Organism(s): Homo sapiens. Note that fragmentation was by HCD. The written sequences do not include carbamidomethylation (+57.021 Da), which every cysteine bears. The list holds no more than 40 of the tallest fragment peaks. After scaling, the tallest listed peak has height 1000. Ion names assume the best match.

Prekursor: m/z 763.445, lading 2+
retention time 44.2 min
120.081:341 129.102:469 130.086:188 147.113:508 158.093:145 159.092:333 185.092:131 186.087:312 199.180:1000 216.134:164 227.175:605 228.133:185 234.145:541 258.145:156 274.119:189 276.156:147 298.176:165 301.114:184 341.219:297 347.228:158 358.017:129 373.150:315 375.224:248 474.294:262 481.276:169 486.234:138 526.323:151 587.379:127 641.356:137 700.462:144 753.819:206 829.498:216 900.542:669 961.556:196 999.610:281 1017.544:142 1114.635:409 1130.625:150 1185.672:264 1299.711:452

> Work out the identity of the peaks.
y1-H2O 129.102
y1-NH3 130.086
y1 147.113
internal NA-CO 158.093
internal NA 186.087
a2 199.180
b2 227.175
internal LN 228.133
y2-H2O 258.145
y2 276.156
internal NAD 301.114
b3 341.219
y3 375.224
y4 474.294
y5 587.379
y12-H2O++ 641.356
y6 700.462
y7 829.498
y8 900.542
y9 999.610
y10 1114.635
y11 1185.672
y12 1299.711

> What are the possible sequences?
1. ILNADVAELLVVEK (secure)

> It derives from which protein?
Dimethyladenosine transferase 1, mitochondrial (TFB1M, Q8WVM0), residues 73 to 86.

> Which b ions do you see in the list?
b2 and b3.

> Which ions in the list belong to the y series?
y1, y2, y3, y4, y5, y6, y7, y8, y9, y10, y11 and y12.

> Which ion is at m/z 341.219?
m/z: 341.219 | Ion: b3 | Description: the first 3 residues (ILN), charge 1+